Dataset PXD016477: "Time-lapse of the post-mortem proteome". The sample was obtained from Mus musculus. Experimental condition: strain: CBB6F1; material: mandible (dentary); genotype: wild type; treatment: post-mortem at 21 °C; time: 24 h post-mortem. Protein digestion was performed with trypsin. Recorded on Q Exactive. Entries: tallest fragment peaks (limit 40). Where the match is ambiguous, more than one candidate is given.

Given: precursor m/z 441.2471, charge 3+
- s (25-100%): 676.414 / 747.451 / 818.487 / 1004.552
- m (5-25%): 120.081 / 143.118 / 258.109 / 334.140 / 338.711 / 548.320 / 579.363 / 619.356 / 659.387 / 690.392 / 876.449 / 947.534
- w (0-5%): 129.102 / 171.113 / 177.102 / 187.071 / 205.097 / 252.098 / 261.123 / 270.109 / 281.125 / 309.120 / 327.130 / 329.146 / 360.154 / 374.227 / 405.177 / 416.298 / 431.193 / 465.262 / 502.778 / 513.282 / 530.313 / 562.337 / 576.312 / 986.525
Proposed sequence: AVFGEAAPYLRK
Confidence in the match: 99%
Other possibilities: none
Error: +0.3 ppm
Backbone bonds with an ion: 8 of 11
Precursor neutral mass: 1320.719 Da
Termini: one end was not made by the enzyme
Stretches of unproven order: A1-V2, L10-K12
Peak assignments:
- Imm-F, 120.081
- y1-18, 129.102
- a2, 143.118
- b2, 171.113
- int FG-28, 177.102
- int GE, 187.071
- int FG, 205.097
- int GEA, 258.109
- int PY, 261.123
- int GEAA, 329.146
- int FGE, 334.140
- y5^2+, 338.711
- y6^2+, 374.227
- int FGEA, 405.177
- y3, 416.298
- y8-18^2+, 465.262
- y9^2+, 502.778
- y4-17, 562.337
- y10^2+, 576.312
- y4, 579.363
- y5-17, 659.387
- y5, 676.414
- y6, 747.451
- y7, 818.487
- y8, 947.534
- y9, 1004.552